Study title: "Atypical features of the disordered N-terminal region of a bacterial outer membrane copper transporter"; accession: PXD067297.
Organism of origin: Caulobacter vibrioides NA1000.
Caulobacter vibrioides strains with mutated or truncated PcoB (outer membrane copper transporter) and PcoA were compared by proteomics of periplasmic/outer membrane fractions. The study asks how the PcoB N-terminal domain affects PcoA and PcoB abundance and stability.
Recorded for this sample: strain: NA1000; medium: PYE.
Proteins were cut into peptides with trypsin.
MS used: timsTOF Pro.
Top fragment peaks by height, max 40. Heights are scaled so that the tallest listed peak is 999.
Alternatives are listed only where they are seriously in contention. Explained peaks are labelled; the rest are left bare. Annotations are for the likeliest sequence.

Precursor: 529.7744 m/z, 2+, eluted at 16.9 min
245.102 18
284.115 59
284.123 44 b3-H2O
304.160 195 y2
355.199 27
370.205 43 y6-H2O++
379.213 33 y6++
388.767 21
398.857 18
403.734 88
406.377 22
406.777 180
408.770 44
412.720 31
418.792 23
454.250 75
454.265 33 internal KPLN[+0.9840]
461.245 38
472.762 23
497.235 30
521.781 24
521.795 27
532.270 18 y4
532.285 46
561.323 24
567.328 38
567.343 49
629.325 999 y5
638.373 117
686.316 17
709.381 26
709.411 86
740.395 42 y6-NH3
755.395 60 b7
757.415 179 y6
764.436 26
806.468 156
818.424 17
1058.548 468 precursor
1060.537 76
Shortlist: {"DSVKPLN[+0.9840]ER": 0.98}
Mods: deamidation on N7 | Source protein: PHB granule-associated protein, phasin2 (CCNA_02242, A0A0H3CBK2) | Taxon: Caulobacter vibrioides | Neutral mass: 1057.534 Da | Stretches of unproven order: D1-V3, L6-N7, E8-R9